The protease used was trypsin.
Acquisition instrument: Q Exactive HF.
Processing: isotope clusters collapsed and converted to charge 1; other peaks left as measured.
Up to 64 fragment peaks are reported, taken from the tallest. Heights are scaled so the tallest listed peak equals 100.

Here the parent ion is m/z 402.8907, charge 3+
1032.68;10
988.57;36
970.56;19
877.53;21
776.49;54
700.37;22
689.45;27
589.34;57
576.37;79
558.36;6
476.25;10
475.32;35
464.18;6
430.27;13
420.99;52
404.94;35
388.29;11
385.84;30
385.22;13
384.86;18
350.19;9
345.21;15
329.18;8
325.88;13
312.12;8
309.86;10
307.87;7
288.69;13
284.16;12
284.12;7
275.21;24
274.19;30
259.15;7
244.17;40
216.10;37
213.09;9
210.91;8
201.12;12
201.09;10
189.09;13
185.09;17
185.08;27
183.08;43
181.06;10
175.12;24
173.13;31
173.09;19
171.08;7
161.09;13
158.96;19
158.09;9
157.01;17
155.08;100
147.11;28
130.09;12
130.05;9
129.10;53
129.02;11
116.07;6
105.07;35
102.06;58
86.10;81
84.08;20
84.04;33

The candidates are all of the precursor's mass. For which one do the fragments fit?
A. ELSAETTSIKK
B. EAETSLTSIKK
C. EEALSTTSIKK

Final answer: B, EAETSLTSIKK. A count of matched b and y ions gives 6 for A, 10 for B and 7 for C.

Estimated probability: 99%
Ions assigned: 86.10: imm. L/I | 576.37: y5 | 102.06: a1 | 776.49: y7 | 129.10: y1-H2O | 183.08: b2-H2O | 988.57: y9-H2O | 475.32: y4 | 84.04: imm. E-H2O | 147.11: y1 | 689.45: y6 | 275.21: y2 | 877.53: y8 | 84.08: imm. K-NH3 | 173.09: a2 | 430.27: y8-H2O++ | 288.69: y5++ | 130.09: y1-NH3 | 388.29: y3 | 201.09: b2 | 312.12: b3-H2O | 558.36: y5-H2O